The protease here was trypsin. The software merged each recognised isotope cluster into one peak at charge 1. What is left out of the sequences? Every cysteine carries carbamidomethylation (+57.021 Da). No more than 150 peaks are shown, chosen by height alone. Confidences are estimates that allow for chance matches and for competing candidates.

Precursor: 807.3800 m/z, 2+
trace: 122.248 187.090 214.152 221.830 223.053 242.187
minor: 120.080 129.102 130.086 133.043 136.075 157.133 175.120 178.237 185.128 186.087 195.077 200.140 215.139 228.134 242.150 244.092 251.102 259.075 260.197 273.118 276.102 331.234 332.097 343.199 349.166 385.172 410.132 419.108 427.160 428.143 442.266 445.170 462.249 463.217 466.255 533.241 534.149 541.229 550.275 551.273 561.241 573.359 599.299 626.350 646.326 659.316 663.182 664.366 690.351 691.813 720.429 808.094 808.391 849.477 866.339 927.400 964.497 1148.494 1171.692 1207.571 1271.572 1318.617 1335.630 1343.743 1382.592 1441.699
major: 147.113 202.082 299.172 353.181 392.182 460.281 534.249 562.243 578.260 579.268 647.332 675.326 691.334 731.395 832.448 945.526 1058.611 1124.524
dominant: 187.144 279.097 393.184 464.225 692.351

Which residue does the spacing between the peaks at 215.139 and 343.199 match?
The gap amounts to 128.060; the matching residue is glutamine (Q) at residue mass 128.059.

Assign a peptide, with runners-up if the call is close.
TIQM(+15.99)CDEFIEAIK (confidence 99%)

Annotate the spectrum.
147.113 y1, 260.197 y2, 331.234 y3, 460.281 y4, 573.359 y5, 720.429 y6, 849.477 y7, 964.497 y8, 1124.524 y9, 1271.572 y10, 215.139 b2, 343.199 b3, 129.102 y1-H2O, 130.086 y1-NH3, 242.187 y2-H2O, 442.266 y4-H2O, 832.448 y7-NH3, 1207.571 y10-CH4SO, 1335.630 y11-CH4SO, 1382.592 y11-NH3, 691.813 y11-NH3 2+, 187.144 a2, 120.080 Imm-F, 133.043 Imm-C(cam)

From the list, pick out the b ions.
b2 and b3.